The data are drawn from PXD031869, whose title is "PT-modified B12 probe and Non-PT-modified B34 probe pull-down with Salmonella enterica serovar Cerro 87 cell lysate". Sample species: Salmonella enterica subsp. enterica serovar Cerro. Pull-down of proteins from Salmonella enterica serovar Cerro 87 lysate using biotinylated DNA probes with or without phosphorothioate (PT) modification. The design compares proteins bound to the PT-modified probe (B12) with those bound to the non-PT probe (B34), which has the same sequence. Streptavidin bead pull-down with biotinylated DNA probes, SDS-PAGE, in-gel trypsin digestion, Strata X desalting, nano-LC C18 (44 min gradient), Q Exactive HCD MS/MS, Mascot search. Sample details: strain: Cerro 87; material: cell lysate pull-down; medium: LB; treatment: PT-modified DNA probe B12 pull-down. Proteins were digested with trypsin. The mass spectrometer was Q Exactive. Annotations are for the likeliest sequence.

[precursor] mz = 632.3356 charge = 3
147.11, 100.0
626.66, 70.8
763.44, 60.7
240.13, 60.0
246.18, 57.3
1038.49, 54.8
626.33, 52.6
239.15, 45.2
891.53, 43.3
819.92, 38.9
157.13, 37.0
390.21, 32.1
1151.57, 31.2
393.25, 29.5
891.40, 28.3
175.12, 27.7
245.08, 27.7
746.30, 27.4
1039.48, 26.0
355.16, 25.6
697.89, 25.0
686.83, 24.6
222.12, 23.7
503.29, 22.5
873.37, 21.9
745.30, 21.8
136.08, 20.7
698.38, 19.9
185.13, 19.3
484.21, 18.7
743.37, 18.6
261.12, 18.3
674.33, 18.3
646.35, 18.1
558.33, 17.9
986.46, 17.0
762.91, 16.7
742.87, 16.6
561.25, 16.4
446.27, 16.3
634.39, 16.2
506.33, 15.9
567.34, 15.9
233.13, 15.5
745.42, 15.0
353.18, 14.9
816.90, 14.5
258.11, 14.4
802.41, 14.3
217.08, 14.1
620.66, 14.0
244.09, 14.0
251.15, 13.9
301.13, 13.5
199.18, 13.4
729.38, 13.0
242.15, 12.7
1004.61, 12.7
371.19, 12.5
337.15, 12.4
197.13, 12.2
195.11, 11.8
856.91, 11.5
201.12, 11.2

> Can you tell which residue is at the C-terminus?
K (lysine).

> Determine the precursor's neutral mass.
Result 1893.985 Da; calc: (m/z − 1.00728) × 3.

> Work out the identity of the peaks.
147.11,y1 +K
246.18,y2 +V
393.25,y3 +F
197.13,y3 2+
506.33,y4 +L
634.39,y5 +Q
763.44,y6 +E
891.53,y7 +K
446.27,y7 2+
1004.61,y8 +L
697.89,y11 2+ +FDQ
819.92,y13 2+ +DE
745.42,y6-H2O
558.33,y9-NH3 2+
239.15,b2-H2O
240.13,b2-NH3
355.16,b3-NH3
484.21,b4-NH3
745.30,b6-H2O
746.30,b6-NH3
873.37,b7-H2O
986.46,b8-H2O
686.83,b11-NH3 2+
742.87,b12-H2O 2+
743.37,b12-NH3 2+
816.90,b13-NH3 2+
626.33,prec-H2O 3+
626.66,prec-NH3 3+
217.08,int. DE-CO
242.15,int. QL
244.09,int. DQ
245.08,int. DE
258.11,int. EQ
353.18,int. EQL-H2O
371.19,int. EQL

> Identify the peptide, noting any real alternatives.
QKDEFDQLKEQLFVK [very high]

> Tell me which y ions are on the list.
y1, y2, y3, y4, y5, y6, y7, y8, y11 and y13.

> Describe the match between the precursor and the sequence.
Taking 632.3352 as the calculated m/z, the error equals +0.7 ppm.